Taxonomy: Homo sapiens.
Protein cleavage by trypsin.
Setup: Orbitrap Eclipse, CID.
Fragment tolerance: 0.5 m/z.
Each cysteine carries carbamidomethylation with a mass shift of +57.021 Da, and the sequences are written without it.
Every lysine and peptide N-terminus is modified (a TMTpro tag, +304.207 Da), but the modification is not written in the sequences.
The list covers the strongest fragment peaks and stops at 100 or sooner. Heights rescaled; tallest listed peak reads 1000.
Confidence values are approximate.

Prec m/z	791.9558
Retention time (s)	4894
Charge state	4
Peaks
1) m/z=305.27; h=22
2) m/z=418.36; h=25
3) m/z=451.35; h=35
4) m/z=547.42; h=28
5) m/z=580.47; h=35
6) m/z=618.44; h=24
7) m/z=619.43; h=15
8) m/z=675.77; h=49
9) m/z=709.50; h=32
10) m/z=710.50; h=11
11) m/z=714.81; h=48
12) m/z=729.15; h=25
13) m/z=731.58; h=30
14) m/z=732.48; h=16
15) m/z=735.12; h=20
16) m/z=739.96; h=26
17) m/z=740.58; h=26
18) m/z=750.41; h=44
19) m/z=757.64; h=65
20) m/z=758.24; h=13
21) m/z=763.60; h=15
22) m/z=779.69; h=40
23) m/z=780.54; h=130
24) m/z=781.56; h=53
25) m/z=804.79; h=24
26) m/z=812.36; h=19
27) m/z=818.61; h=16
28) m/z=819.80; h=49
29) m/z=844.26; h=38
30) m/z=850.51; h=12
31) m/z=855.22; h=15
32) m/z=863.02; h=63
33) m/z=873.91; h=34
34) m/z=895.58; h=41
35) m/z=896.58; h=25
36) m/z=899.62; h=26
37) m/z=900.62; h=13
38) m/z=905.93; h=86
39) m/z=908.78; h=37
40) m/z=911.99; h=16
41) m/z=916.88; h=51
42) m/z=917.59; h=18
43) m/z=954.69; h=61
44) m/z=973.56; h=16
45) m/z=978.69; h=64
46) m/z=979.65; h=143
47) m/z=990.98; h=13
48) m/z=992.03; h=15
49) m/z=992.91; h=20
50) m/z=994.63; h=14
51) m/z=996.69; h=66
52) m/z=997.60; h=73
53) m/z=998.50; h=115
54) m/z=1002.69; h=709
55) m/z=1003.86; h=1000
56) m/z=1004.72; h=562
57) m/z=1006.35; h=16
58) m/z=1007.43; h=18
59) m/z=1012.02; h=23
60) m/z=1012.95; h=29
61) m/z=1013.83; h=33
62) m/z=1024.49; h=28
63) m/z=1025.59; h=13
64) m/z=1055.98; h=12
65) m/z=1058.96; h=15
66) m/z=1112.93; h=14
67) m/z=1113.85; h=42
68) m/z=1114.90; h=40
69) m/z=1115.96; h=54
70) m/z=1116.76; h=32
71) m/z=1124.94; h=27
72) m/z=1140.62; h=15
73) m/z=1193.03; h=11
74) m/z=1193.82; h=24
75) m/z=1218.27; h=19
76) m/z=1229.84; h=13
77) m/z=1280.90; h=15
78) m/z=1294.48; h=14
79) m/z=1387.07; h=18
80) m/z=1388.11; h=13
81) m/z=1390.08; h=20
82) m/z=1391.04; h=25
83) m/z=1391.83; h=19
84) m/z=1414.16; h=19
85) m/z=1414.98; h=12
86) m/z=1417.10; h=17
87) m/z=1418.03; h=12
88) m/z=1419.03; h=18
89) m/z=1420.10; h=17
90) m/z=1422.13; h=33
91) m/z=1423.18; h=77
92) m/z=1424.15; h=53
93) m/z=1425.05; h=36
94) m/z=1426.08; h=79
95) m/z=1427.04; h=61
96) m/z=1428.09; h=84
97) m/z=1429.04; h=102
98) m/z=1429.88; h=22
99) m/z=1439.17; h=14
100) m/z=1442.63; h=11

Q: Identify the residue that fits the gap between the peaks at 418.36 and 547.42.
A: Gap of 129.06 observed, consistent with residue mass 129.04 for glutamate (E).

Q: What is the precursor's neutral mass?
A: Neutral mass: 3163.794 Da; formula: (m/z − 1.00728) × 4.

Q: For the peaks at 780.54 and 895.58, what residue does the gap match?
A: Taking the difference yields 115.04, in agreement with aspartate (D), residue mass 115.03.

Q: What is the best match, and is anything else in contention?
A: LEALSVKEETKEDAEEK, 99%

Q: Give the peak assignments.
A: b(1) (418.36); y(1) (451.35); b(2) (547.42); y(2) (580.47); b(3) (618.44); y(3) (709.50); y(3) 13C (710.50); b(8) 2+ (739.96); y(8) 2+ (779.69); y(4) (780.54); y(4) 13C (781.56); y(5) (895.58); y(5) 13C (896.58); b(16) 3+ (905.93); y(10) 2+ (908.78); y(6) (1024.49); y(6) 13C (1025.59)

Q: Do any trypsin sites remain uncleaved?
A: Uncut after K7 and K11; total 2.

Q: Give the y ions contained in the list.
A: y1, y2, y3, y4, y5, y6, y8 and y10.

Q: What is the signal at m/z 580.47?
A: m/z: 580.47 | Ion: y(2) | Description: the last 2 residues (EK), charge 1+